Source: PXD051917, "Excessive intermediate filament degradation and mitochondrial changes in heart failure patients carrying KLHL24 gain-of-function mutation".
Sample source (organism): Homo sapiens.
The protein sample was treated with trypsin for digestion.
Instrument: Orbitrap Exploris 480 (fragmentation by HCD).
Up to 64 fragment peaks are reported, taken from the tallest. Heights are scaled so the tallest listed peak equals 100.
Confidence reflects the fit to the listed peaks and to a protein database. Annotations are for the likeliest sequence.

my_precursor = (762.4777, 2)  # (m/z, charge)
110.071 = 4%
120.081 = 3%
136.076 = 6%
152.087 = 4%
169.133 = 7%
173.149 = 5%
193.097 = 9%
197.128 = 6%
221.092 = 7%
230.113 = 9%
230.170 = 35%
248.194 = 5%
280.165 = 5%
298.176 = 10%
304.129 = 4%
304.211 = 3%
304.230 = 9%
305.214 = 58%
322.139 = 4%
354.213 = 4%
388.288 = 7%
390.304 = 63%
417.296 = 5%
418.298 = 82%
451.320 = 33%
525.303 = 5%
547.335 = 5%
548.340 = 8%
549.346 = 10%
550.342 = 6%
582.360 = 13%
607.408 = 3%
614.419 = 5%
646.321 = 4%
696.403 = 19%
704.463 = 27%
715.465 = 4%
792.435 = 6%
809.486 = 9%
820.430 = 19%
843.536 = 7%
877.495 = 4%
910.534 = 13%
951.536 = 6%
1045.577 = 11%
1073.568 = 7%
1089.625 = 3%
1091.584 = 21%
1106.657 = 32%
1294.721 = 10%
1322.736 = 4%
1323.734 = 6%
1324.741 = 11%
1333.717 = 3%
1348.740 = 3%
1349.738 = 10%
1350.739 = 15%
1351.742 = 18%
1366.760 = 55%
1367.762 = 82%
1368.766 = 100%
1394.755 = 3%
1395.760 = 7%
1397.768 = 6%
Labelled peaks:
- 451.320: y1
- 582.360: y2
- 696.403: y3
- 809.486: y4
- 910.534: y5
- 1106.657: y7
- 418.298: b1
- 614.419: b3
- 715.465: b4
- 1089.625: y7-NH3
- 390.304: a1
- 280.165: internal PVT-H2O
- 298.176: internal PVT
- 525.303: internal PVTLN
- 305.214: intact tag
Suggested sequence: [+304.2071]-IPVTLNMK[+304.2071] [0.99]
Formula: C57[13C]14H124N12[15N]4O17S
Calculated mass: 1522.9402 Da
Error: +0.4 ppm
Intensity explained: 37%
Organism: Homo sapiens
Precursor neutral mass: 1522.941 Da
Order not fixed by the main ion series: P2-V3